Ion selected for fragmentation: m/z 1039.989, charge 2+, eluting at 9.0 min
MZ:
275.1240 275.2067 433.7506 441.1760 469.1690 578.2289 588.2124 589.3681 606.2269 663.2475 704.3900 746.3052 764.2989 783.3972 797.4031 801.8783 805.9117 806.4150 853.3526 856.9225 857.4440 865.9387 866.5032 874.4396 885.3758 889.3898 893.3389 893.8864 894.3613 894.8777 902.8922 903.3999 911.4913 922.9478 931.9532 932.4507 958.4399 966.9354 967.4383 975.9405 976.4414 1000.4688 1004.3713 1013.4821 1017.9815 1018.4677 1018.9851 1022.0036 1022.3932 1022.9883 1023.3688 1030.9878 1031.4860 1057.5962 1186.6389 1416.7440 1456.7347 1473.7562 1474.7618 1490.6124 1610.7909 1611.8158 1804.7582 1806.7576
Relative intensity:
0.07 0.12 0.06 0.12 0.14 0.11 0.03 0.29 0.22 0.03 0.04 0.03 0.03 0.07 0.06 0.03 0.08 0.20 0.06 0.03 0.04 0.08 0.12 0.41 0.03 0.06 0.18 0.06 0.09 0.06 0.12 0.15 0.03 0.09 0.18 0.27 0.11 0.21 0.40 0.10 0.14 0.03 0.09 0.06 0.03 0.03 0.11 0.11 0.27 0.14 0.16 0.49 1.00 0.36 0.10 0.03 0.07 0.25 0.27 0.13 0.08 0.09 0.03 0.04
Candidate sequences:
#1 TDDHHGTEEPKQDTNVKK (secure)
Calculated monoisotopic mass: 2077.9665 Da
Source protein: Zinc finger protein 281 (ZNF281, Q9Y2X9)
Location: 203-220
Taxon: Homo sapiens
Precursor neutral mass: 2077.963 Da
Order taken from the database: T1-D2, P10-Q12, T14-N15
Identified fragments: {"275.1240": "int. HH", "275.2067": "y2", "441.1760": "a4", "469.1690": "b4", "578.2289": "a5", "588.2124": "b5-H2O", "589.3681": "y5", "606.2269": "b5", "663.2475": "b6", "704.3900": "y6", "764.2989": "b7", "797.4031": "y14-NH3^2+", "805.9117": "y14^2+", "853.3526": "b15^2+", "865.9387": "y15-NH3^2+", "874.4396": "y15^2+", "893.3389": "b8", "893.8864": "b16-H2O^2+", "902.8922": "b16^2+", "903.3999": "b16^2+ M+1", "922.9478": "y16-H2O^2+", "931.9532": "y16^2+", "932.4507": "y16^2+ M+1", "958.4399": "b17-NH3^2+", "966.9354": "b17^2+", "967.4383": "b17^2+ M+1", "1004.3713": "b9-H2O", "1022.3932": "b9", "1030.9878": "parent-H2O^2+", "1031.4860": "parent-NH3^2+", "1057.5962": "y9", "1186.6389": "y10", "1416.7440": "y12", "1456.7347": "y13-NH3", "1473.7562": "y13", "1474.7618": "y13 M+1", "1490.6124": "b13", "1610.7909": "y14", "1804.7582": "b16"}

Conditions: This one is from Homo sapiens. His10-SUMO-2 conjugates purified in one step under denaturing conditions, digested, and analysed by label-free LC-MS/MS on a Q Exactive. The protease here was trypsin. Peptides were fragmented with HCD.